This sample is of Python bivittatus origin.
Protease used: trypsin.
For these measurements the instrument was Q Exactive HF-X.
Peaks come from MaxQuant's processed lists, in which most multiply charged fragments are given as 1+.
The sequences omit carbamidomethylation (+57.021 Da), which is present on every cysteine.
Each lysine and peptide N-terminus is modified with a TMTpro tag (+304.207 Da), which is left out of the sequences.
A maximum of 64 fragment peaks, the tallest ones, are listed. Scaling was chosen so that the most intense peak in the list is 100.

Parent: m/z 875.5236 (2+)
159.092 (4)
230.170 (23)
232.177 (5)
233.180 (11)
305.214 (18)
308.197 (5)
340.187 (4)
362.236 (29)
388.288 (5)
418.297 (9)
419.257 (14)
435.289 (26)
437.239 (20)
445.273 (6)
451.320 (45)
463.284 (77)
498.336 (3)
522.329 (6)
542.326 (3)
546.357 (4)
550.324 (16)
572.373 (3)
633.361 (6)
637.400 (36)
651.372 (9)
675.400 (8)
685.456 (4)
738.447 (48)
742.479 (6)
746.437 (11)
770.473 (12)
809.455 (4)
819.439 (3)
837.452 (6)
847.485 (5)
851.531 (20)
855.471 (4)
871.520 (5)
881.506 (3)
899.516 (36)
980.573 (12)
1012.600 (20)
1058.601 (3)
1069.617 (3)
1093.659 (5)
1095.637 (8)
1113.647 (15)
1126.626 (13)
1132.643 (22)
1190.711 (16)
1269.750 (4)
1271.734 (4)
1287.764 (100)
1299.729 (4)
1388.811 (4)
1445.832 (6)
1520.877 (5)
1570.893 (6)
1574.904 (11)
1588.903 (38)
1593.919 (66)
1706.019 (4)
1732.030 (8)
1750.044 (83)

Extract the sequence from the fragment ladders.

A precursor at m/z 875.5236 with charge 2+ means a neutral mass of 1749.033 Da.

For the y series, read from the C-terminus and start from water plus a proton (19.018):
y1 451.320: +432.302 = K(+304.21)
y2 637.400: +186.080 = W
y3 738.447: +101.047 = T
y4 851.531: +113.084 = L/I
y5 980.573: +129.042 = E
y6 1093.659: +113.086 = L/I
y7 1190.711: +97.052 = P
y8 1287.764: +97.053 = P
y9 1388.811: +101.047 = T
How far from the last y ion to MH+? 361.23 = G with the terminal +304.21

b fragments, read from the N-terminus, starting with one proton (1.007):
b1 362.236: +361.229 = G with the terminal +304.21
b2 463.284: +101.048 = T
b 770.473: +307.189 = an unresolved gap
b 899.516: +129.043 = E
b 1012.600: +113.084 = L/I
b 1113.647: +101.047 = T
b 1299.729: +186.082 = W
Final b -> MH+ less water: 432.30 = K(+304.21)

Assigned peptide GTPPLEITWK, theoretical mass 1749.032 Da. These steps cannot tell L from I.

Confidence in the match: 99%
Assignments: y1 451.320 | y2 637.400 | y3 738.447 | y4 851.531 | y5 980.573 | y6 1093.659 | y7 1190.711 | y8 1287.764 | y9 1388.811 | b1 362.236 | b2 463.284 | b5 770.473 | b6 899.516 | b7 1012.600 | b8 1113.647 | b9 1299.729 | y8-H2O 1269.750 | b2-H2O 445.273 | b3-H2O 542.326 | b6-H2O 881.506 | b8-H2O 1095.637 | a2 435.289 | a5 742.479 | a6 871.520 | a9 1271.734 | precursor 1750.044 | internal PPL 308.197 | internal PLE 340.187 | internal PPLE 437.239 | internal PPLEI 550.324 | internal PPLEIT 651.372 | imm(W) 159.092 | intact tag 305.214